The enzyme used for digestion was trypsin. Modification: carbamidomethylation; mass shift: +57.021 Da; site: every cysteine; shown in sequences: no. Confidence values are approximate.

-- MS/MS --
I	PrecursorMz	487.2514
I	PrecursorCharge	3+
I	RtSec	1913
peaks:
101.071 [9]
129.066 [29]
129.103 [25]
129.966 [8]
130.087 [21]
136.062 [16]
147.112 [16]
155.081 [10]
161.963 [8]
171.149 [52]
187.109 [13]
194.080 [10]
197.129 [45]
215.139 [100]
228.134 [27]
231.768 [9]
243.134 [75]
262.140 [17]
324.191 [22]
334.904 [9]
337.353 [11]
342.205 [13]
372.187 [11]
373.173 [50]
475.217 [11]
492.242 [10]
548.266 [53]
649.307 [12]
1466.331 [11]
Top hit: ELVVQAGNTGTQDK
Confidence: 0.90
Mods: none | Elemental formula: C60H102N18O24 | Theoretical neutral mass: 1458.7314 Da | Error: +0.6 ppm | Bonds covered: 6 of 13 | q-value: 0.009 | Measured neutral mass: 1458.732 Da | Order not fixed by the main ion series: E1-L2, V4-N8, G10-Q12
Peak identities: 101.071: imm(Q), 129.066: internal-AG, 129.103: y1-18, 130.087: y1-17, 147.112: y1, 215.139: a2, 228.134: internal-VQ, 243.134: b2, 262.140: y2, 324.191: b3-18, 342.205: b3, 372.187: y3-18, 373.173: y3-17, 548.266: y5, 649.307: y6